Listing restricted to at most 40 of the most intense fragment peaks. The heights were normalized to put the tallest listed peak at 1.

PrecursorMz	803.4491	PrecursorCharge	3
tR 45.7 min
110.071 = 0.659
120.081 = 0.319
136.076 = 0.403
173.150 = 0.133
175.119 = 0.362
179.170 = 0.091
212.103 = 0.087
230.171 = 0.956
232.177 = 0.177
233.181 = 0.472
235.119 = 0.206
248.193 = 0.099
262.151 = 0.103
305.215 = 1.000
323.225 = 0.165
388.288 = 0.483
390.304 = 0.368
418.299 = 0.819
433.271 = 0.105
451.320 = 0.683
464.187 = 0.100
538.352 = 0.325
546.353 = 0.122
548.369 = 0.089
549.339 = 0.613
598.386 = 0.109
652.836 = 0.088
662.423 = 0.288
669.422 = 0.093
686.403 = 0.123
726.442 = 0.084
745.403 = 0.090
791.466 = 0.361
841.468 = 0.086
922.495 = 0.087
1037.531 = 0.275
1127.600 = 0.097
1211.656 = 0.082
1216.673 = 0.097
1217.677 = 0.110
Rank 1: (+304.21)-LMIEMDGTENK(+304.21)SK(+304.21), probability 0.99
Elemental formula: C85[13C]21H181N19[15N]6O32S2
Backbone bonds with an ion: 7 of 12
Species: Homo sapiens
Neutral mass: 2407.325 Da
Residues the ladder does not order: M5-D6, G7-K11
Marked peaks: {"305.22": "intact tag", "390.30": "a1", "418.30": "b1", "451.32": "y1", "538.35": "y2", "549.34": "b2", "662.42": "b3", "686.40": "y7^2+", "791.47": "b4", "1037.53": "b6"}

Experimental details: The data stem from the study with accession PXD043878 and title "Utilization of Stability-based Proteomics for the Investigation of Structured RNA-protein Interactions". Taxonomy: Homo sapiens. Sample details: strain: LNCaP; material: nuclear lysate. Proteins were cut into peptides with trypsin. Setup: Orbitrap Exploris 480, HCD.